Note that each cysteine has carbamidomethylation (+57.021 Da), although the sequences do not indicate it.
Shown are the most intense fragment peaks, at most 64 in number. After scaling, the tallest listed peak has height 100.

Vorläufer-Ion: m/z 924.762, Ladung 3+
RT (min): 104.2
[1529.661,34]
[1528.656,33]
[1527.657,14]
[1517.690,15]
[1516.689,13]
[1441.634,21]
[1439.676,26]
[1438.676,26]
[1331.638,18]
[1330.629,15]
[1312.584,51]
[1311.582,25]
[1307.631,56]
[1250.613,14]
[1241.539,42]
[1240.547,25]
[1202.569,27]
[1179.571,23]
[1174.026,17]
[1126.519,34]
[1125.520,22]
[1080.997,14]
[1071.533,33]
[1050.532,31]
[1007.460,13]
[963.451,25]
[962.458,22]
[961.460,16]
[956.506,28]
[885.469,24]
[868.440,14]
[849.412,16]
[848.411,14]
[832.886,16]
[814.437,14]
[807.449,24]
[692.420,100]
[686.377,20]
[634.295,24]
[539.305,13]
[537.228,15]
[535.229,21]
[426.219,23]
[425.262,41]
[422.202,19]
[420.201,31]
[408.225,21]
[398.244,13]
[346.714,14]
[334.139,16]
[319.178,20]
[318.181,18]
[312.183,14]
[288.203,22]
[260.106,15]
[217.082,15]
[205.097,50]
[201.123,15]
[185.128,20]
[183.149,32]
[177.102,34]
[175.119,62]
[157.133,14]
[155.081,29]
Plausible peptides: {"GTGPIGEFTAGSMQMGAENEDGPIHIR": 0.99}
PTMs: none; Elemental formula: C116H182N34O41S2; Calculated monoisotopic mass: 2771.2643 Da; Explained intensity: 34%; Cleavages seen: 13 of 26; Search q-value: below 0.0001; Protein match: Lipopolysaccharide export system protein LptC (SPO0081, Q5LWN0); Position in protein: 160-186; Stretches of unproven order: G1-I5, G6-E7, T9-Q14, N19-E20, G22-I24
Explained peaks: 175.119 -> y1 +R, 288.203 -> y2 +I, 425.262 -> y3 +H, 692.420 -> y6 +GPI, 346.714 -> y6(2+), 807.449 -> y7 +D, 1050.532 -> y9 +NE, 1179.571 -> y10 +E, 1250.613 -> y11 +A, 1307.631 -> y12 +G, 1438.676 -> y13 +M, 1007.460 -> y19(2+), 1080.997 -> y20(2+) +F, 1174.026 -> y22(2+) +GE, 408.225 -> b5-H2O, 260.106 -> MGA internal, 334.139 -> GEF internal, 1439.676 -> y13 13C

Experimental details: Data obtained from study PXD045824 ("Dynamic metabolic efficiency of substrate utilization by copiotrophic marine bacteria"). Species in the dataset: Alteromonas macleodii and Ruegeria pomeroyi DSS-3. Proteolytic enzyme: trypsin. Run on Orbitrap Fusion.